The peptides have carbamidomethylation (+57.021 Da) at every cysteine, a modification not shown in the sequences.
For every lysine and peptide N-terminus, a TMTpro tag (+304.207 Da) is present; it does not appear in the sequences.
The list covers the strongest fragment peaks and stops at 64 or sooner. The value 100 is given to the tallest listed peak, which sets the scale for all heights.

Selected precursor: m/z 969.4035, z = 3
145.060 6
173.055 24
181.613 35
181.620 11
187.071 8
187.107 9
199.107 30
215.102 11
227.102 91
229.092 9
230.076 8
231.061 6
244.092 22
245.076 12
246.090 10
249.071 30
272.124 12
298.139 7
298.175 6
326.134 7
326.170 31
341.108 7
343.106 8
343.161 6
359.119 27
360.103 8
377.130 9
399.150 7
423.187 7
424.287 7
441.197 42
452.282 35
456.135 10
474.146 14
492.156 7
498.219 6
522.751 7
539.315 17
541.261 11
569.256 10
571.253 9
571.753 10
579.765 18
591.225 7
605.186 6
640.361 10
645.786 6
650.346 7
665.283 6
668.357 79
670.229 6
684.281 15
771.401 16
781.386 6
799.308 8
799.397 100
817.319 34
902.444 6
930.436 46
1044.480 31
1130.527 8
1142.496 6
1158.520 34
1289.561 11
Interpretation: FSEMMNNMGGDEDVDLPEVDGADD
Assignment confidence: 99%
Modifications: only the fixed ones
Chemical formula: C112[13C]7H181N27[15N]2O49S3
Matched intensity: 82%
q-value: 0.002
Protein: Prostaglandin E synthase 3 (PTGES3, Q15185)
Position in protein: 123-146
Taxon: Homo sapiens
Measured neutral mass: 2905.189 Da
Termini: one end was not made by the enzyme
Fragment assignments: 799.397 = b4, 227.102 = int. PE, 668.357 = b3, 930.436 = b5, 441.197 = int. PEVD, 452.282 = b1, 817.319 = y8, 1158.520 = b7, 326.170 = int. DLP, 1044.480 = b6, 249.071 = y2, 199.107 = int. PE-CO, 359.119 = y4-H2O, 173.055 = int. GD, 244.092 = int. DGA, 539.315 = b2, 771.401 = a4, 474.146 = y5-H2O, 245.076 = int. DE, 272.124 = int. VDG, 1289.561 = b8, 215.102 = int. DV, 640.361 = a3, 569.256 = int. PEVDGA, 246.090 = int. MN, 187.107 = int. DV-CO, 229.092 = int. NN, 377.130 = y4, 230.076 = int. GGD, 360.103 = int. DED, 1130.527 = a7, 187.071 = int. AD, 799.308 = y8-H2O, 424.287 = a1, 591.225 = y6, 492.156 = y5, 650.346 = b3-H2O, 231.061 = y2-H2O, 343.161 = int. VDGA, 781.386 = b4-H2O, 902.444 = a5, 498.219 = int. PEVDG, 145.060 = int. GD-CO

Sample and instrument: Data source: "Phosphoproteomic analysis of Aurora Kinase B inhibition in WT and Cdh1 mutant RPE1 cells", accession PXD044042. The sample was obtained from Homo sapiens. Proteolysis: trypsin. Spectra from Orbitrap Eclipse, fragmentation method HCD.